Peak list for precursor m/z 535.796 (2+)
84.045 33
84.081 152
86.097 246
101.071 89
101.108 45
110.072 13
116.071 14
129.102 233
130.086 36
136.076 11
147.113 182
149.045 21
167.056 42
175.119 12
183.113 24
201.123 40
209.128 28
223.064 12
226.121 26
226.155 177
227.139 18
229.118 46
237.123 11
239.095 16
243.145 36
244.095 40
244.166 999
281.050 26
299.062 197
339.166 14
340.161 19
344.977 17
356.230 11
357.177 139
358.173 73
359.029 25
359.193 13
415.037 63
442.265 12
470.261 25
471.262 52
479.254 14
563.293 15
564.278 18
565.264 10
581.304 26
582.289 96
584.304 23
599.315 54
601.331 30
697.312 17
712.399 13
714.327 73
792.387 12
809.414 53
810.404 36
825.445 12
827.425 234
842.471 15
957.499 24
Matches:
1) IDQLNKDPK	99%
Modifications: none | Elemental formula: C46H79N13O16 | Theoretical neutral mass: 1069.5768 Da | Source protein: Bifunctional protein FolD (folD, Q2RIB4) | Measured neutral mass: 1069.577 Da | Order not fixed by the main ion series: none
Ion assignments:
mz,ion
84.045,immonium Q-NH3
84.081,immonium K-NH3
86.097,immonium L/I
101.071,immonium Q
101.108,immonium K
129.102,y1-H2O
130.086,y1-NH3
147.113,y1
201.123,a2
226.155,y2-H2O
227.139,y2-NH3
229.118,b2
243.145,int. NK
244.095,int. DQ
244.166,y2
339.166,b3-H2O
356.230,int. LNK
357.177,b3
358.173,int. NKD
359.193,y3
442.265,a4
470.261,b4
479.254,y8 2+
584.304,b5
601.331,y5
712.399,b6
809.414,b7-H2O
810.404,b7-NH3
825.445,y7-NH3
827.425,b7
842.471,y7
957.499,y8

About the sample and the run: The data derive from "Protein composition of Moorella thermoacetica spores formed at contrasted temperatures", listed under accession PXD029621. The origin of the sample is Moorella thermoacetica ATCC 39073. The sample: strain: ATCC 39073; material: spores; treatment: sporulation at 55 °C; medium: meat liver agar; extract: total spore protein extract. Proteins were digested with trypsin. MS2 spectra: HCD, acquired on Exactive Plus.